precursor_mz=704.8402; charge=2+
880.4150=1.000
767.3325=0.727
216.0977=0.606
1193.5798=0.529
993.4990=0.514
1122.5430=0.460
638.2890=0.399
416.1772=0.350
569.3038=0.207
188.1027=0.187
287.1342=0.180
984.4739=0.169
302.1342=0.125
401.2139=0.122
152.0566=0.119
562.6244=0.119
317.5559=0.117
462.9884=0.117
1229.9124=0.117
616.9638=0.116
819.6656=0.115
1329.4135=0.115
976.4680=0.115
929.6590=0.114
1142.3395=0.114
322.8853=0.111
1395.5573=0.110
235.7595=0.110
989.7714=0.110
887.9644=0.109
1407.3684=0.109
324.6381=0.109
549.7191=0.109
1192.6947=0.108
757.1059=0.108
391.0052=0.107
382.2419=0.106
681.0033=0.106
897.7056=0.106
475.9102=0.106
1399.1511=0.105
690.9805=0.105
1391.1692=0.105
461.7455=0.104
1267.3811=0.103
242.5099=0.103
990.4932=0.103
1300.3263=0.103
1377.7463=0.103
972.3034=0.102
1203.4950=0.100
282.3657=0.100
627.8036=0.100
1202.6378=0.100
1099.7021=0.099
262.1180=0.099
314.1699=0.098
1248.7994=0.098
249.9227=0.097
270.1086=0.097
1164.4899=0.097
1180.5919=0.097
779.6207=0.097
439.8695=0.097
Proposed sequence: NTAELIEYNEGR - 99%
Mods: none | Bond coverage: 6 of 11 | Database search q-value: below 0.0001 | Protein: plant cystathionine gamma-synthase (CHLRE_03g144627v5, A8J355) | Protein's organism: Chlamydomonas reinhardtii | Observed mass: 1407.666 Da
Annotated peaks:
| m/z | ion |
|---|---|
| 638.2890 | y5 |
| 767.3325 | y6 +E |
| 880.4150 | y7 +I |
| 993.4990 | y8 +L |
| 1122.5430 | y9 +E |
| 1193.5798 | y10 +A |
| 216.0977 | b2 +NT |
| 287.1342 | b3 +A |
| 416.1772 | b4 +E |
| 976.4680 | y8-17 |
| 270.1086 | b3-17 |
| 188.1027 | a2 |
| 302.1342 | int(TAE) |
| 314.1699 | int(AEL) |

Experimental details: The sample material stems from Chlamydomonas reinhardtii. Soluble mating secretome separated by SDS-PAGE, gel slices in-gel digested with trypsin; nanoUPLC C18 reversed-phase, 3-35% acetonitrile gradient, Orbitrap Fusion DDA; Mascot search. The protease used was trypsin. Recorded on Orbitrap Fusion.